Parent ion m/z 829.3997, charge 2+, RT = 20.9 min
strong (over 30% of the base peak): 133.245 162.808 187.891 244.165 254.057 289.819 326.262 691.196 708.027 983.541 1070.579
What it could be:
* QNTEDSPEALESIPK | 0.60
Identified fragments:
244.165 y2
983.541 y9
1070.579 y10

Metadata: Species: Eubacterium maltosivorans. Eubacterium maltosivorans, a human gut bacterium, was grown on different quaternary amines (carnitine, choline, betaine) and a further condition to identify proteins such as trimethylamine methyltransferases and bacterial microcompartment proteins involved in their degradation. Each condition was done in two biological replicates and analysed by shotgun proteomics. enzyme=trypsin. The fragmentation method was HCD, and the measurements were made on Orbitrap Exploris 480.